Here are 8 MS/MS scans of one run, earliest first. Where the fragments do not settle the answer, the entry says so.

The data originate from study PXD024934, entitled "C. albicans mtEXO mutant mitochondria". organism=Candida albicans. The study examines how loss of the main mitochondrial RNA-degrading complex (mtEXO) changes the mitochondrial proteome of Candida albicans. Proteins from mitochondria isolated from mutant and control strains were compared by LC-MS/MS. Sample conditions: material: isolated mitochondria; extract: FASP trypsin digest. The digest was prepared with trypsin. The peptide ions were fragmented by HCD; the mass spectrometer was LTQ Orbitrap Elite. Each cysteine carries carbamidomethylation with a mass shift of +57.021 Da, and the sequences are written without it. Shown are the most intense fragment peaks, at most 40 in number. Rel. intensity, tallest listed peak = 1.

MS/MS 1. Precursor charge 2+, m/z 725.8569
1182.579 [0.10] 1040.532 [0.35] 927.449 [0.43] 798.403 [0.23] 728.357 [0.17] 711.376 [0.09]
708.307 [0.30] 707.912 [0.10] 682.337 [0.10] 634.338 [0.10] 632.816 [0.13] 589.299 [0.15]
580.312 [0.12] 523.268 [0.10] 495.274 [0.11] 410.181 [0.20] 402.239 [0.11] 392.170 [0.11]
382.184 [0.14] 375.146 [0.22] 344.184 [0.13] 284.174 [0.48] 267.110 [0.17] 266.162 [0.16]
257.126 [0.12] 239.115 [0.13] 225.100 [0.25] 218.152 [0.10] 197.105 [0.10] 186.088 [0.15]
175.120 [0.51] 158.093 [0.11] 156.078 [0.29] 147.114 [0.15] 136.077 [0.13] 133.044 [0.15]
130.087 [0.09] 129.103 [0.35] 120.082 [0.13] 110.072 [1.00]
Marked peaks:
y1 +R: 175.120
y5: 711.376
y6 +S: 798.403
y7 +E: 927.449
y8 +I: 1040.532
y9(2+) +H: 589.299
y10(2+) +S: 632.816
b2 +GQ: 186.088
b4 +SH: 410.181
b5 +I: 523.268
b4-H2O: 392.170
a2: 158.093
a4: 382.184
internal SH-CO: 197.105
internal SH: 225.100
Imm-H: 110.072
Likeliest peptide: GQSHIESHNWVR with an M+1 precursor, 99%
Modifications: none; Chemical formula: C62H92N22O19; Explained intensity: 50%; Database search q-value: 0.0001; Precursor neutral mass: 1449.699 Da (M+1 peak)

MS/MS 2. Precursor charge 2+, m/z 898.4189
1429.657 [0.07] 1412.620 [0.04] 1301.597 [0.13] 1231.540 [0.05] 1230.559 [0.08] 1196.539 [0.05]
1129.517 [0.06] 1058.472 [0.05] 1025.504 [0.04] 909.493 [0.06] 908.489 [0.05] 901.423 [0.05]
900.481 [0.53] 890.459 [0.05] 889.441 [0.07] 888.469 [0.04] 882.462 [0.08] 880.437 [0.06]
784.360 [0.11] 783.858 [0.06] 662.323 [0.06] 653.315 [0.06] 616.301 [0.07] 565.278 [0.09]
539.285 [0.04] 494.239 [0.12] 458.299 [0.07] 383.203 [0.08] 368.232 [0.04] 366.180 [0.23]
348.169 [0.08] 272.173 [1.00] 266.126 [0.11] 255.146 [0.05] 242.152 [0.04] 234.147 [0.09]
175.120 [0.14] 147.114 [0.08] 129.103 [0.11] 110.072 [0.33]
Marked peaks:
y1 +K: 147.114
y2 +S: 234.147
y7: 653.315
y10 +FEE: 1058.472
y11 +A: 1129.517
y12 +T: 1230.559
y13 +A: 1301.597
y14 +Q: 1429.657
y15(2+) +H: 783.858
b3 +DLH: 366.180
b4 +Q: 494.239
b5 +A: 565.278
y1-H2O: 129.103
y14-NH3: 1412.620
b3-H2O: 348.169
Imm-H: 110.072
y15(2+) 13C: 784.360
Likeliest peptide: DLHQATAFEESSSGTSK with an M+1 precursor, 99%
Modifications: none; Chemical formula: C74H115N21O31; Explained intensity: 39%; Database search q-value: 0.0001; Precursor neutral mass: 1794.823 Da (M+1 peak)

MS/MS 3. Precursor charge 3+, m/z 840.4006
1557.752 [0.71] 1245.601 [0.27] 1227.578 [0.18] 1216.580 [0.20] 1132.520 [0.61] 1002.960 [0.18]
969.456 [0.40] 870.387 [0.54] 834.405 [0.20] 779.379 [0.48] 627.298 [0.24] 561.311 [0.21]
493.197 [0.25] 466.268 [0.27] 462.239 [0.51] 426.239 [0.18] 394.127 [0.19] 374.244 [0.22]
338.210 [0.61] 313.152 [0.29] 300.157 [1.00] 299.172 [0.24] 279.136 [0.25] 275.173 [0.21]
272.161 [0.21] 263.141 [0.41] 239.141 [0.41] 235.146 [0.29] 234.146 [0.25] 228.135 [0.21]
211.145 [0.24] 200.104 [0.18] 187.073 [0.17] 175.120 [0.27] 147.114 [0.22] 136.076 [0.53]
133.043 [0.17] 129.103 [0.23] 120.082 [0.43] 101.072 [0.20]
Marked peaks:
y1 +R: 175.120
y5: 627.298
y7 +NE: 870.387
y8 +V: 969.456
y9 +Y: 1132.520
y10 +I: 1245.601
y13 +PSQ: 1557.752
y13(2+): 779.379
y17(2+): 1002.960
b2 +AD: 187.073
b3 +I: 300.157
a3: 272.161
internal YV-CO: 235.146
internal YV: 263.141
internal PSQ: 313.152
internal PSQI: 426.239
Imm-Q: 101.072
Imm-C(cam): 133.043
Imm-Y: 136.076
Likeliest peptide: ADIITGCTQ[Deamidated]PSQIYVNESNNHR with an M+1 precursor, 55%; ADIITGCTQPSQIYVNESNNHR with an M+2 precursor, 35%
Precursor neutral mass: 2518.180 Da (M+1 peak)

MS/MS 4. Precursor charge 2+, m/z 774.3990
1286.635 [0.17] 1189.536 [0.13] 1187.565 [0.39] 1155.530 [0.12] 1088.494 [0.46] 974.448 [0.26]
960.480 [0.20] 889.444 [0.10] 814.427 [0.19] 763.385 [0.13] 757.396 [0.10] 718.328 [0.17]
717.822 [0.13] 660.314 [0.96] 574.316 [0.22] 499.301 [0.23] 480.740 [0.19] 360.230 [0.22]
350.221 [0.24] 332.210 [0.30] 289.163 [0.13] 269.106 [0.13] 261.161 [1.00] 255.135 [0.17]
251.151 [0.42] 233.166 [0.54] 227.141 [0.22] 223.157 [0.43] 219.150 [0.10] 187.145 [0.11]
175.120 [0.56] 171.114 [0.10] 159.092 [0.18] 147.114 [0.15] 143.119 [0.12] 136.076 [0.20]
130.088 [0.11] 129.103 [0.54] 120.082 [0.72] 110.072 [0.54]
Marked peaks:
y1 +R: 175.120
y2 +N: 289.163
y4 +PI: 499.301
y7 +SNN: 814.427
y8 +C: 974.448
y9 +N: 1088.494
y10 +V: 1187.565
y11 +V: 1286.635
b2 +IF: 261.161
b3 +V: 360.230
a2: 233.166
Imm-F: 120.082
Likeliest peptide: IFVVNCSNNPINR with an M+1 precursor, 99%
Modifications: only the fixed ones; Chemical formula: C66H107N21O20S; Explained intensity: 43%; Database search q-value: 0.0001; Precursor neutral mass: 1546.783 Da (M+1 peak)

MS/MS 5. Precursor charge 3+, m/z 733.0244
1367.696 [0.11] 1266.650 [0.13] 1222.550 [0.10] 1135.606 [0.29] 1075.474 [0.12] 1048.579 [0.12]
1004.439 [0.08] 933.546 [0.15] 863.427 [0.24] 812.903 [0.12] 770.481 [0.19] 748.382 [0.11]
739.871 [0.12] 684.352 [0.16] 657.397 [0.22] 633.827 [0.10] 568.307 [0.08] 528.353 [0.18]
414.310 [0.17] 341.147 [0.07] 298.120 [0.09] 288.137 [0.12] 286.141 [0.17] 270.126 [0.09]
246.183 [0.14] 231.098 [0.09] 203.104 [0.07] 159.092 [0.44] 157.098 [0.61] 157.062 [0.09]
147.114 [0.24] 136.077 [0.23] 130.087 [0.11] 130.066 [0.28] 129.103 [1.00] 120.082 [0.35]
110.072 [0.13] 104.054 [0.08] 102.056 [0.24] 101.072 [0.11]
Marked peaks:
y1 +K: 147.114
y3 +PK[Trimethyl]: 414.310
y4 +N: 528.353
y5 +E: 657.397
y6 +L: 770.481
y7 +Y: 933.546
y8 +D: 1048.579
y9 +S: 1135.606
y9(2+): 568.307
y10 +M: 1266.650
y10(2+): 633.827
y11 +T: 1367.696
y11(2+): 684.352
y12(2+) +Q: 748.382
y13(2+) +E: 812.903
y14(2+) +T: 863.427
b2 +GV: 157.098
b3 +E: 286.141
y1-NH3: 130.087
y12-NH3(2+): 739.871
a2: 129.103
internal TE-CO: 203.104
internal TE: 231.098
internal WT-H2O: 270.126
internal WT: 288.137
internal ENP: 341.147
Imm-Q: 101.072
Imm-E: 102.056
Imm-M: 104.054
Imm-Y: 136.077
Imm-W: 159.092
Likeliest peptide: GVEWTEQTMSDYLENPK[Trimethyl]K, 90%
Modifications: trimethylation on K17; Chemical formula: C97H149N23O33S; Explained intensity: 82%; Precursor neutral mass: 2196.051 Da

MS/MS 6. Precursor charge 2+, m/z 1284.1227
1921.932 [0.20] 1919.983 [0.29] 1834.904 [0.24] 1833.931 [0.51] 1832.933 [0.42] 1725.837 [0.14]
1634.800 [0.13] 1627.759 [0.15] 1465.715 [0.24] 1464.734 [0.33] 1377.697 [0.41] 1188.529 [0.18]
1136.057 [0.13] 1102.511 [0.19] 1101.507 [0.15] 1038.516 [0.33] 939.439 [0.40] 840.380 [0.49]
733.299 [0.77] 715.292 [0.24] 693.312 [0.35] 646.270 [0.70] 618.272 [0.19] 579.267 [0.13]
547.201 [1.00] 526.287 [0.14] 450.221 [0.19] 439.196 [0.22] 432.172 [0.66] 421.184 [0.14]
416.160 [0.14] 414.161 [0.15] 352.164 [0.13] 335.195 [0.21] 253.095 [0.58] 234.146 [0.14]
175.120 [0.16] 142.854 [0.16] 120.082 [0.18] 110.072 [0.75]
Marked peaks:
y2 +SK: 234.146
y3 +T: 335.195
y4 +D: 450.221
y5 +E: 579.267
y6 +N: 693.312
y7 +F: 840.380
y8 +V: 939.439
y9 +V: 1038.516
y12 +PEI: 1377.697
y13 +S: 1464.734
y17: 1832.933
y18 +S: 1919.983
y21(2+) +HDV: 1136.057
b3 +MYH: 432.172
b4 +D: 547.201
b5 +V: 646.270
b6 +S: 733.299
b10: 1101.507
b11 +S: 1188.529
b16: 1725.837
b3-H2O: 414.161
b6-H2O: 715.292
a5: 618.272
internal HD: 253.095
internal HDV: 352.164
internal YHD: 416.160
internal HDVS: 439.196
Imm-H: 110.072
Imm-F: 120.082
b10 13C: 1102.511
y17 13C: 1833.931
Likeliest peptide: MYHDVSPTGLSPEIVVFNEDTSK with an M+2 precursor, 99%
Modifications: none; Chemical formula: C113H173N27O39S; Explained intensity: 87%; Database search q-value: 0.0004; Precursor neutral mass: 2566.231 Da (M+2 peak)

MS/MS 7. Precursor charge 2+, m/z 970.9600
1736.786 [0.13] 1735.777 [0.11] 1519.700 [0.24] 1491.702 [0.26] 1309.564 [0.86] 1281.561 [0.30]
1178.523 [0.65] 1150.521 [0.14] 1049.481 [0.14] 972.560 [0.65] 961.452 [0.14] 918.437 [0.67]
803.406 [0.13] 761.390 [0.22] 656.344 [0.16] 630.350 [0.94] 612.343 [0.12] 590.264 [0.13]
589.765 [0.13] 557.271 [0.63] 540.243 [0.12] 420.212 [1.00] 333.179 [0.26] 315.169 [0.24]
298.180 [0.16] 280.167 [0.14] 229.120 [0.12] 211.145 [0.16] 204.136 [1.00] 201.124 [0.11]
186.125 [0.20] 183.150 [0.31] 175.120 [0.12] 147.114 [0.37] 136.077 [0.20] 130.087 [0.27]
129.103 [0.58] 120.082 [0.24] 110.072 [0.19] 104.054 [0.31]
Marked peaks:
y1 +K: 147.114
y2 +G: 204.136
y3 +E: 333.179
y4 +S: 420.212
y6 +PI: 630.350
y7 +M: 761.390
b5: 557.271
b6 +V: 656.344
b7 +F: 803.406
b8 +D: 918.437
b9 +M: 1049.481
b10 +E: 1178.523
b10(2+): 589.765
b11 +M: 1309.564
b13 +PI: 1519.700
b15 +SE: 1735.777
y1-H2O: 129.103
y1-NH3: 130.087
y2-H2O: 186.125
y3-H2O: 315.169
y6-H2O: 612.343
b5-NH3: 540.243
a10: 1150.521
a11: 1281.561
a13: 1491.702
parent-NH3(2+): 961.452
internal PI-CO: 183.150
internal IS: 201.124
internal PI: 211.145
internal PIS-H2O: 280.167
internal PIS: 298.180
Imm-M: 104.054
Imm-F: 120.082
b10(2+) 13C: 590.264
b15 13C: 1736.786
Likeliest peptide: REGVDVFDMEMPISEGK with an M+2 precursor, 99%
Modifications: none; Chemical formula: C82H131N21O29S2; Explained intensity: 90%; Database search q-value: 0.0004; Precursor neutral mass: 1939.905 Da (M+2 peak)

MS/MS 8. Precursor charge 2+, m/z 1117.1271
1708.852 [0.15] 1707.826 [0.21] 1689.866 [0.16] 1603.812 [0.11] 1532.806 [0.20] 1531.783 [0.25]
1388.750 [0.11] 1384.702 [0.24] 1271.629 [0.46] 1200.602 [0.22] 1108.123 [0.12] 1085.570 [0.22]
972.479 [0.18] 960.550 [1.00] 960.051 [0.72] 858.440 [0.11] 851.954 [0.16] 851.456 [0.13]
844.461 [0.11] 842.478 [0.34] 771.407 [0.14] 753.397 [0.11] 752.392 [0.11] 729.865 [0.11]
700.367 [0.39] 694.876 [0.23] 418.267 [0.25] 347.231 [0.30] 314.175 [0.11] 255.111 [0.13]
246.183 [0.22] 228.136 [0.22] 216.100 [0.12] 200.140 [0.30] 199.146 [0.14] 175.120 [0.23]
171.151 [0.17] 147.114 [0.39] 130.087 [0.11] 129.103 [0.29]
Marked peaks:
y1 +K: 147.114
y2 +V: 246.183
y3 +T: 347.231
y4 +A: 418.267
y18(2+): 960.051
b2 +VV: 199.146
b3 +D: 314.175
b12: 1388.750
b12(2+): 694.876
b16(2+): 851.456
y1-H2O: 129.103
y1-NH3: 130.087
a2: 171.151
parent-NH3(2+): 1108.123
b16(2+) 13C: 851.954
y18(2+) 13C: 960.550
Likeliest peptide: VVDPTTFVRPIYAGNALATVK with an M+1 precursor, 90%
Modifications: none; Chemical formula: C103H166N26O29; Explained intensity: 48%; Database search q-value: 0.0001; Precursor neutral mass: 2232.240 Da (M+1 peak)